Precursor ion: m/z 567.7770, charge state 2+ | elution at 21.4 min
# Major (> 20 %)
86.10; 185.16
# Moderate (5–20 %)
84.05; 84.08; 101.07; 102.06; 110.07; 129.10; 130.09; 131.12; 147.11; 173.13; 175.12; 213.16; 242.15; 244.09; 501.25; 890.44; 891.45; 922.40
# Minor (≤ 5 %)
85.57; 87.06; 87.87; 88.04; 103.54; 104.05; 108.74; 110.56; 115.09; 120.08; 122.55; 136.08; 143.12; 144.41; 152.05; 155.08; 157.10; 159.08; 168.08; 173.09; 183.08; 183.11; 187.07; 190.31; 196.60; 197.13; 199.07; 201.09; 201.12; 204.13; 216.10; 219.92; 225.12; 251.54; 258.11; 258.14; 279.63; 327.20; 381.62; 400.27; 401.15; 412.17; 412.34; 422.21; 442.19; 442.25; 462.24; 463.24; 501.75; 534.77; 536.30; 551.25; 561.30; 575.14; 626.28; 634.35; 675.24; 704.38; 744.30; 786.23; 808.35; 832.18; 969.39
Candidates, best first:
#1 VINEQEGMSK | secure, 99%
Modifications: none
Chemical formula: C46H79N13O18S
Theoretical neutral mass: 1133.5387 Da
Precursor error: +0.7 ppm
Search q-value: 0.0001
Measured neutral mass: 1133.539 Da
Stretches of unproven order: V1-I2, E4-Q5, G7-S9
Fragment assignments:
| m/z | ion |
|---|---|
| 84.05 | immonium E-H2O |
| 84.08 | immonium K-NH3 |
| 86.10 | immonium L/I |
| 87.06 | immonium N |
| 101.07 | immonium Q |
| 102.06 | immonium E |
| 104.05 | immonium M |
| 129.10 | y1-H2O |
| 130.09 | y1-NH3 |
| 147.11 | y1 |
| 185.16 | a2 |
| 213.16 | b2 |
| 327.20 | b3 |
| 422.21 | y4 |
| 551.25 | y5 |
| 808.35 | y7 |
| 922.40 | y8 |

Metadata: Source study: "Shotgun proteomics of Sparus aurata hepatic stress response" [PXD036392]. Species: Sparus aurata. Conditions of this sample: material: liver; trial: overcrowding; time: 54 days. Proteolytic enzyme: trypsin. The instrument used was Q Exactive.